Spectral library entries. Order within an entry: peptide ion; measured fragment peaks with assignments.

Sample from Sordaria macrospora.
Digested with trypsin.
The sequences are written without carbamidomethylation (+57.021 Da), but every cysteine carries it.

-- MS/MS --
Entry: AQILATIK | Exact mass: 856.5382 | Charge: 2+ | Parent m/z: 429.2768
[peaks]
86.10	100 Imm-L/I
200.10	73 b2
143.12	61
658.45	45 y6
89.07	42
183.08	40 b2-NH3
545.37	32 y5
129.10	29 y1-H2O
432.28	20 y4
147.11	19 y1
84.08	18 Imm-K-NH3
110.07	17
381.25	14
361.24	12 y3
384.75	12 y7-H2O 2+
166.05	11
130.09	11 y1-NH3
260.20	11 y2
171.11	11
72.08	10
120.08	10
562.30	9
399.26	9 int(ILAT)
268.16	9 int(LAT-H2O)
286.18	7 int(LAT)
276.13	7
769.48	7 y7-NH3
227.18	6 int(IL)
102.06	6
286.10	6
197.13	6 int(TI-H2O)
313.19	6 b3
155.08	5
226.12	5
84.04	5 Imm-Q-NH3
304.11	5
412.25	5
494.33	4
475.23	4
558.28	4
414.27	4 y4-H2O
470.25	4
261.16	4
172.11	4 a2
70.07	4
390.18	4
199.18	4 int(IL-CO)
350.18	4
147.08	4
382.20	3
129.07	3
157.13	3 int(LA-CO)
505.28	3
332.67	3
87.06	3
185.13	3 int(LA)
492.28	3
371.27	3
215.14	3 int(TI)
526.26	3
298.21	3 int(ILA)
214.16	2
527.35	2 y5-H2O
157.06	2
Assignment confidence: secure

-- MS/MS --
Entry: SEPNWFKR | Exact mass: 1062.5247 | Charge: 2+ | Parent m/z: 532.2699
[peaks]
424.23	100 y6 2+
189.09	82 a2
847.46	79 y6
129.10	69
86.10	63
120.08	58 Imm-F
84.08	57 Imm-K-NH3
110.07	54
636.36	43 y4
750.41	41 y5
175.12	39 y1
217.08	37 b2
212.10	34 int(PN)
136.08	23
143.12	22
450.28	21 y3
173.13	21
171.08	19
147.11	18
154.05	16
285.13	15
84.04	15 Imm-E-H2O
74.06	15
733.37	15 y5-NH3
102.06	13 Imm-E
415.72	12 y6-NH3 2+
101.07	12
848.45	11
234.12	11
367.21	10
500.29	9
159.08	8
145.10	8
303.21	8 y2
375.71	7 y5 2+
126.05	7
167.08	7
173.09	6
130.09	6
157.13	6
244.16	5
171.11	5
201.12	5
87.06	5 Imm-N
517.25	5
198.54	4
761.37	4
728.40	4
818.40	4
398.18	4 int(PNW)
126.44	4
232.14	4
130.07	4
830.43	4 y6-NH3
660.32	4
200.14	4
262.12	4
707.36	4
198.52	4
362.19	3
197.13	3
432.20	3
364.16	3
634.06	3
Assignment confidence: secure